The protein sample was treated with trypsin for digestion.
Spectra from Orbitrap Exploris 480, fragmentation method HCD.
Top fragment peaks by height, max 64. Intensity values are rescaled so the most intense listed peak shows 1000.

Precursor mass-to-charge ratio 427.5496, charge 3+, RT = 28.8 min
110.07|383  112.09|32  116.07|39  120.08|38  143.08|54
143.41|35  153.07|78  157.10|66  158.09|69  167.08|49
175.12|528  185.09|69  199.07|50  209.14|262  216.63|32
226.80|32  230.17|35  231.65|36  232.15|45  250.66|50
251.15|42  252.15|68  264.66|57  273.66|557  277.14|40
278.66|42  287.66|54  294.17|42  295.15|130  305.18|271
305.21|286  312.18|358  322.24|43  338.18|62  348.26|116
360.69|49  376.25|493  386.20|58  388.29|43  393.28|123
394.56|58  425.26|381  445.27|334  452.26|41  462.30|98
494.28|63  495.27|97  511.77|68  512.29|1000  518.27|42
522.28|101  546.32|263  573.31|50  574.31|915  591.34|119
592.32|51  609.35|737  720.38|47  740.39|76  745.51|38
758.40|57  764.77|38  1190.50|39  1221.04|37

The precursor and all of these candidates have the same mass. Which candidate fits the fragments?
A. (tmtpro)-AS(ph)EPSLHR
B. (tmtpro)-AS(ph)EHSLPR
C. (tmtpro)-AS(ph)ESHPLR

Choice A ((tmtpro)-AS(ph)EPSLHR). Match counts for b and y ions: 7 for A, 4 for B and 4 for C.

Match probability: 0.99
Peak assignments: immonium H at 110.07 | immonium R-NH3 at 112.09 | int(PS-CO) at 157.10 | y1-NH3 at 158.09 | int(PS-H2O) at 167.08 | y1 at 175.12 | int(PS) at 185.09 | int(LH) at 251.15 | y2-H2O at 294.17 | y2-NH3 at 295.15 | y5 2+ at 305.18 | intact tag at 305.21 | y2 at 312.18 | int(SLH) at 338.18 | a1 at 348.26 | y6-H2O 2+ at 360.69 | b1 at 376.25 | y3 at 425.26 | b2-H3PO4 at 445.27 | y4-H2O at 494.28 | y4-NH3 at 495.27 | y4 at 512.29 | b3-H3PO4 at 574.31 | y5-H2O at 591.34 | y5-NH3 at 592.32 | y5 at 609.35 | y6-H2O at 720.38 | b5-H3PO4 at 758.40